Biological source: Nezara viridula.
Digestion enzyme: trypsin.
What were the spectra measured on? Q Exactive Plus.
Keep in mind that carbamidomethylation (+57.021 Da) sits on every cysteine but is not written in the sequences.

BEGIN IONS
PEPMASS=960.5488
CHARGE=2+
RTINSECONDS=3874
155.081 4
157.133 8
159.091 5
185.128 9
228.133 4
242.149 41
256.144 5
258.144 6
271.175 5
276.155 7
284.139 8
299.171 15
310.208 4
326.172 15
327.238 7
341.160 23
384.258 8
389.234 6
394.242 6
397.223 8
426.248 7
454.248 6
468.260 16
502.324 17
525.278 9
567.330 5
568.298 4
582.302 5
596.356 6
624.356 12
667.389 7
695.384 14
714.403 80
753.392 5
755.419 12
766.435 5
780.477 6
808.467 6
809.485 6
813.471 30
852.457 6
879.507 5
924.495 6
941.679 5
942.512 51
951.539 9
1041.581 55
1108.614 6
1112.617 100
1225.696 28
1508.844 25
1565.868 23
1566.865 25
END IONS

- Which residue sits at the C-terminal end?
  Lysine, written K.

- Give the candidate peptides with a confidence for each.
  ALGLGPWLAVEVPDLIEK (confidence 99%)

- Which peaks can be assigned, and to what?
  1112.617 y10
714.403 y6
1041.581 y9
942.512 y8
242.149 b3
813.471 y7
1225.696 y11
1508.844 y13
1566.865 y14 isotope
341.160 int. GPW
1565.868 y14
502.324 y4
468.260 int. PWLA
326.172 int. EVP
695.384 b7
185.128 b2
951.539 precursor-H2O++
284.139 int. PW
157.133 a2
397.223 int. PWL
276.155 y2
667.389 a7
780.477 a8
258.144 y2-H2O
924.495 y8-H2O
454.248 int. LGPW
808.467 b8
394.242 b5-H2O
389.234 y3
879.507 b9
256.144 int. PW-CO
159.091 Imm-W
567.330 int. PWLAV
568.298 int. PDLIE
228.133 int. GLG
155.081 int. GP

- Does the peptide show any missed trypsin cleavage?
  None.